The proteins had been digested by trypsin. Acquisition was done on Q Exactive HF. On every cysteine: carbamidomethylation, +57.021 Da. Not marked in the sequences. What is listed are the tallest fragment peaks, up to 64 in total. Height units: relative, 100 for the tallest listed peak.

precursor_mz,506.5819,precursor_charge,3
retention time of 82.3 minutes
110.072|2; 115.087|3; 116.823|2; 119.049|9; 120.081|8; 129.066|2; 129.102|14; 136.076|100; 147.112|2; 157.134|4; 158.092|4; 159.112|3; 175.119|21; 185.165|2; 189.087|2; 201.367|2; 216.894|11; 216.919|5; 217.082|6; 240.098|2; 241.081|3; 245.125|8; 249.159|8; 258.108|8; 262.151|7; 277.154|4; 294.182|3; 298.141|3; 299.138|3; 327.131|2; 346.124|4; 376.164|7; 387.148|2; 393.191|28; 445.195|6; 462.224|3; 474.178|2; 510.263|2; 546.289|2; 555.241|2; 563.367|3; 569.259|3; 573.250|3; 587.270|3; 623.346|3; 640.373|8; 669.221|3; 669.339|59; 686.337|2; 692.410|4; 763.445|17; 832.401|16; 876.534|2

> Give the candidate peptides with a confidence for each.
1. VSEEQLYYIMSR, probability 99%

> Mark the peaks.
175.119 y1 +R, 262.151 y2 +S, 393.191 y3 +M, 669.339 y5 +YI, 832.401 y6 +Y, 445.195 b4, 573.250 b5 +Q, 686.337 b6 +L, 158.092 y1-NH3, 245.125 y2-NH3, 376.164 y3-NH3, 298.141 b3-H2O, 555.241 b5-H2O, 159.112 a2, 189.087 internal SE-CO, 217.082 internal SE, 240.098 internal EQ-H2O, 249.159 internal LY-CO, 258.108 internal EQ, 277.154 internal LY, 346.124 internal SEE, 387.148 internal EEQ, 136.076 imm(Y)